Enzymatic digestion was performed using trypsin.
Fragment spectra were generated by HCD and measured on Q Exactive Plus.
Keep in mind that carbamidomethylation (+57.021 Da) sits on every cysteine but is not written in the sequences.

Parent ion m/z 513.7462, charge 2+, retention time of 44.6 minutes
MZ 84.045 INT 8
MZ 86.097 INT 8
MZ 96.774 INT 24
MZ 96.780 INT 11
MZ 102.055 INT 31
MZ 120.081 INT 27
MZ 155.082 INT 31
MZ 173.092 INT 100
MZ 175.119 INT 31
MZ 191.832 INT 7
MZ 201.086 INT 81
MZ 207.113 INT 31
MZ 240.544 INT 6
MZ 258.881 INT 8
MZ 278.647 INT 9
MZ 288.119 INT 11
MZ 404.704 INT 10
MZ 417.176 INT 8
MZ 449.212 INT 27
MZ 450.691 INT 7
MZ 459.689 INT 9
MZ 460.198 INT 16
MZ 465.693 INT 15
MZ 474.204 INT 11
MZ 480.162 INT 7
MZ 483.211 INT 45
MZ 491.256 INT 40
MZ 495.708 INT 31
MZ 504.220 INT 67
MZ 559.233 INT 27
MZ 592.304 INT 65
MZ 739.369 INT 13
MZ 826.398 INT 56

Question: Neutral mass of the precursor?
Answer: (m/z − 1.00728) × 2 = 1025.478 Da.

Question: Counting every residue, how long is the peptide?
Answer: The peptide has 9 residues.

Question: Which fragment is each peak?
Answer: 84.045 [immonium E-H2O], 102.055 [immonium E], 120.081 [immonium F], 173.092 [a2], 175.119 [y1], 201.086 [b2], 288.119 [b3], 404.704 [y7-H2O^2], 417.176 [b4-H2O], 491.256 [y4], 592.304 [y5], 739.369 [y6], 826.398 [y7]

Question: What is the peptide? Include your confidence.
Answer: AESFTTTNR, very high, 99%